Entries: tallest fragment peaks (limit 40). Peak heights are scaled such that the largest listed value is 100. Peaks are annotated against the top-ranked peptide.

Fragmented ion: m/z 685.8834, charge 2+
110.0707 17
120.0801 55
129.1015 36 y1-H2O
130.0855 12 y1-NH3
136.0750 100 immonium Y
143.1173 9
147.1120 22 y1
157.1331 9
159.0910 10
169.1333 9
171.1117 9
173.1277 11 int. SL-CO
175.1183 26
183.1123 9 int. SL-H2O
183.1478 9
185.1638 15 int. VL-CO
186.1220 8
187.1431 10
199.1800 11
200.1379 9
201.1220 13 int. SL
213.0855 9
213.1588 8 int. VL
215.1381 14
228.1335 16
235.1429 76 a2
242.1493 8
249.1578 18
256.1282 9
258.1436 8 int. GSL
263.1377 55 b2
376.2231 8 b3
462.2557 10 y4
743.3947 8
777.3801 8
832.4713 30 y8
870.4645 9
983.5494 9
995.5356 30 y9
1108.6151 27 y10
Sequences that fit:
  YVLYGSLIDTVK - 90%
Precursor mass error: +2.1 ppm

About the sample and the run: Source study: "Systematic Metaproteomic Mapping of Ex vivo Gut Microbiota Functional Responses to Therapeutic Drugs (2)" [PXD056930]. Experimental condition: organism: human gut metagenome; material: feces (ex vivo cultured gut microbiota). Enzymatic digestion was performed using trypsin. Tandem mass spectra were obtained on Orbitrap Exploris 480 by means of HCD fragmentation.